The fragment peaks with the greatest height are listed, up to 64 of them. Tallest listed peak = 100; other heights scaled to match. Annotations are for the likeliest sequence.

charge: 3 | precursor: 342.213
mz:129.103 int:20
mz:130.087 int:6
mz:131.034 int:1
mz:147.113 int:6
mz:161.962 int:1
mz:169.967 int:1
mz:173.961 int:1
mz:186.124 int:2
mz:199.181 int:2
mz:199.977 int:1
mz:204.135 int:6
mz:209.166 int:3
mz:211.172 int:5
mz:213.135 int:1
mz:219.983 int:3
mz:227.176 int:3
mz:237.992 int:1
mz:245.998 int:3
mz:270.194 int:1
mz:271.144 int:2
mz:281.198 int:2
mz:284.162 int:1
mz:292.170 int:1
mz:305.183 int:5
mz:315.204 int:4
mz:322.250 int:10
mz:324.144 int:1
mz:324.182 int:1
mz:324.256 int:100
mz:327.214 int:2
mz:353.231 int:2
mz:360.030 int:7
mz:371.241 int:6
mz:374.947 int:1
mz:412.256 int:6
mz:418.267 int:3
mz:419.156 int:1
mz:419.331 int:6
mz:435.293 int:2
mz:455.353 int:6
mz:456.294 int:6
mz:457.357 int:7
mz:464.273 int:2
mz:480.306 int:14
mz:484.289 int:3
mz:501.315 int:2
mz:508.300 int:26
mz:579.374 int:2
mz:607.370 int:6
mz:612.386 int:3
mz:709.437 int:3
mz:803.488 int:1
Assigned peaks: y1 = 147.113, y2 = 204.135, y3 = 305.183, y4 = 418.267, b2 = 270.194, b3 = 371.241, b3^2+ = 186.124, b4 = 508.300, b5 = 607.370, y1-H2O = 129.103, y1-NH3 = 130.087, b3-H2O = 353.231, b7-H2O = 803.488, a4 = 480.306, a5 = 579.374
Possible identities:
1. RLTHVLTGK [secure, 99%]
Chemical formula: C45H81N15O12; Protein: Stromal cell-derived factor 2-like protein 1 (SDF2L1, Q9HCN8); Residues: 105-113; Organism: Homo sapiens

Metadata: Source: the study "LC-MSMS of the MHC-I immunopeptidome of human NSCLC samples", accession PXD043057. The sample under study is from Homo sapiens. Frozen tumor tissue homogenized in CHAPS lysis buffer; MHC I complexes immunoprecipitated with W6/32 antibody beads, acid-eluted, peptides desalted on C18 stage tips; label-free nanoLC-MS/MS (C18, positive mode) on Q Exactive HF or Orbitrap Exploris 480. The peptides were measured without protease digestion.